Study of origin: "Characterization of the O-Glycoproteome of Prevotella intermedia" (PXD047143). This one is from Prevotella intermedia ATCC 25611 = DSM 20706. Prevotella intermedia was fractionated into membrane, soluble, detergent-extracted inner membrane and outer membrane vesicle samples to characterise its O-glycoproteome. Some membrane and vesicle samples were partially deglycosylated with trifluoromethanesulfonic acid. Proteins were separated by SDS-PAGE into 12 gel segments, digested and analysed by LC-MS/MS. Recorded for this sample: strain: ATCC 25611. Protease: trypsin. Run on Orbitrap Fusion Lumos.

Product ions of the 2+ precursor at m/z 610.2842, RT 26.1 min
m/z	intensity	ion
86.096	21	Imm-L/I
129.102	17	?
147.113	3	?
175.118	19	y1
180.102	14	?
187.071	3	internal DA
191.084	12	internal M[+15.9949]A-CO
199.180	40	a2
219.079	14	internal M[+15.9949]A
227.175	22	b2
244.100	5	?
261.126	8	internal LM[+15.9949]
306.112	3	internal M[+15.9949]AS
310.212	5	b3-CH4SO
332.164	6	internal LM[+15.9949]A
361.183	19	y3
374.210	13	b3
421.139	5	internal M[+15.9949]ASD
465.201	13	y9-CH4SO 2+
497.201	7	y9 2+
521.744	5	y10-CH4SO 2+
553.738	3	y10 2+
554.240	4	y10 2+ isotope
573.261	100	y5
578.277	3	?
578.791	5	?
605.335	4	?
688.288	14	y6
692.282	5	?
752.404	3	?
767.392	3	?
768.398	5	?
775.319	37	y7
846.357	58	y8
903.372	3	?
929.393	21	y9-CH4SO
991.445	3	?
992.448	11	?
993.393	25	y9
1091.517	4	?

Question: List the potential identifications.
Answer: ILM[+15.9949]ASDPDADR [0.99]

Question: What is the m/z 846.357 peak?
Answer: The identity of the m/z 846.357 peak is y8: the last 8 residues (ASDPDADR), charge 1+.

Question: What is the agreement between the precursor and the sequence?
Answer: The m/z calculates to 610.2848, so the error is -1.0 ppm.

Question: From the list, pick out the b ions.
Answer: b2 and b3.

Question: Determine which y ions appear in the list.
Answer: y1, y3, y5, y6, y7, y8, y9 and y10.